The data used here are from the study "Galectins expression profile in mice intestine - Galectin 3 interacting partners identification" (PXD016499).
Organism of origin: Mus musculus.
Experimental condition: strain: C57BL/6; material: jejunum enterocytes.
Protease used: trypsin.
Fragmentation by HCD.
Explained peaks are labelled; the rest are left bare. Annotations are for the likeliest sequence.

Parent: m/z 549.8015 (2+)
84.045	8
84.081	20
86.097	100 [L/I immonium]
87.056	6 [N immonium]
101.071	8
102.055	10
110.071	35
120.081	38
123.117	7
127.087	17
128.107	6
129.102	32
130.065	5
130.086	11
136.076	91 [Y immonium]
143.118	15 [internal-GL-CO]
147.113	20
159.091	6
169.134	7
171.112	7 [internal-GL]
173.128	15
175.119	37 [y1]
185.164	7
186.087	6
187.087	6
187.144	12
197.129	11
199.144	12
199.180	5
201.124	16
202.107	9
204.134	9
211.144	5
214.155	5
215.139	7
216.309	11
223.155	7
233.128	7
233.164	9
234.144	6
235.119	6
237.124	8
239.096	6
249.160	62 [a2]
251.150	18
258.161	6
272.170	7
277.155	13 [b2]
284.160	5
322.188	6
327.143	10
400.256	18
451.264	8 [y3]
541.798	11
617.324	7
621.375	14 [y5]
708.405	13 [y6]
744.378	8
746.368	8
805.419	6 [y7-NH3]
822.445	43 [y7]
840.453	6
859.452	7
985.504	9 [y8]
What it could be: {"LYNSGLLYR": "99%"}
PTMs: none
Formula: C51H79N13O14
Theoretical neutral mass: 1097.5869 Da
Matched intensity: 44%
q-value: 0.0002
Precursor neutral mass: 1097.588 Da
Order not shown by the fragments: G5-L6, L7-Y8